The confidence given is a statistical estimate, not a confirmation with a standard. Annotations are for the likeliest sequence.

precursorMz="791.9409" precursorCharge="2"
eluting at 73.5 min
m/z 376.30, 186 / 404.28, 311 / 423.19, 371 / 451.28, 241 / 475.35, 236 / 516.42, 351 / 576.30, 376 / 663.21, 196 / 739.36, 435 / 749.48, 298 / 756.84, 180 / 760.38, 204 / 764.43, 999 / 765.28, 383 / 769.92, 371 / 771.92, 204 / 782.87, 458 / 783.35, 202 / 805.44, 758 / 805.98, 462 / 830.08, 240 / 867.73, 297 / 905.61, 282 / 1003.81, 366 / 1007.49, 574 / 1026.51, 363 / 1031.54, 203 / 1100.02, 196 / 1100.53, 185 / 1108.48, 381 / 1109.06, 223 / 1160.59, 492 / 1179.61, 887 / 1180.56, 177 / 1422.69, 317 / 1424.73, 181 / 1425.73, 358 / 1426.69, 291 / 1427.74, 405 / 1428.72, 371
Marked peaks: 423.19 [y(3) +TFR]; 1007.49 [y(9)]; 1108.48 [y(10) +T]; 1179.61 [y(11) +A]; 404.28 [b(1) +(tmtpro)-V]; 475.35 [b(2) +A]; 576.30 [b(3) +T]; 760.38 [b(5) +PS]; 1160.59 [b(9)]; 376.30 [a(1)]; 782.87 [precursor-H2O²⁺]; 1180.56 [y(11) M+1]
Best hit: (tmtpro)-VATPSTLADTFR
Assignment confidence: 0.90
Modified residues: a TMTpro tag on the N-terminus; Formula: C64[13C]7H116N16[15N]2O22; Share of listed intensity explained: 33%

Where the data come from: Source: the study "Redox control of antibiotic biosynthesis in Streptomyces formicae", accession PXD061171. Species of origin: Streptomyces formicae. For digestion, trypsin was used. Fragmentation was carried out by CID, with Orbitrap Eclipse as the instrument. Fragments were measured at unit resolution, so match them within 0.5 m/z.